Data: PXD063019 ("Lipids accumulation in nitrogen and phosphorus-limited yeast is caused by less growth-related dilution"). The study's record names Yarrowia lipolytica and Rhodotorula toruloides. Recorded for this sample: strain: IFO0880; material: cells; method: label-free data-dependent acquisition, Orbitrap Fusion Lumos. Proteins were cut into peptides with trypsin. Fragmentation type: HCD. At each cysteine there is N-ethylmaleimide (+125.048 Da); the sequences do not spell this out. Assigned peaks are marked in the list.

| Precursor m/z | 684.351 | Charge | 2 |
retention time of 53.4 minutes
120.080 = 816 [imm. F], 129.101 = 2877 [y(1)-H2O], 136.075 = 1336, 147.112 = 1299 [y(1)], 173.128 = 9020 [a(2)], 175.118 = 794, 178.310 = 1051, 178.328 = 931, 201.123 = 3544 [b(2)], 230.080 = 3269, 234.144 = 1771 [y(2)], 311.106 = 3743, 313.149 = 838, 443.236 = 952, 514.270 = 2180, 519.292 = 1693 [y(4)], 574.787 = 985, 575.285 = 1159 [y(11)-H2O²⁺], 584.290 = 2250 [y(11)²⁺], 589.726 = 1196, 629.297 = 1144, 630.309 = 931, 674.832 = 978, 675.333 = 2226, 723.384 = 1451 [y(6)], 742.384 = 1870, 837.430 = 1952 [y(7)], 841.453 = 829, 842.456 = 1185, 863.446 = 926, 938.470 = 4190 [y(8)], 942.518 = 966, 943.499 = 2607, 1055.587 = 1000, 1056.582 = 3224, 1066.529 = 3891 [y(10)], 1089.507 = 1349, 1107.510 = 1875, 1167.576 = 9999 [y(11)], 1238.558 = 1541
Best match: TVTGATNGFWVSK (confidence 99%)
PTMs: none
Monoisotopic mass: 1366.6881 Da
Bonds covered: 8 of 12
Measured neutral mass: 1366.687 Da
Specificity: one end was not made by the enzyme
Order taken from the database: T1-V2, G4-A5, G8-F9, W10-V11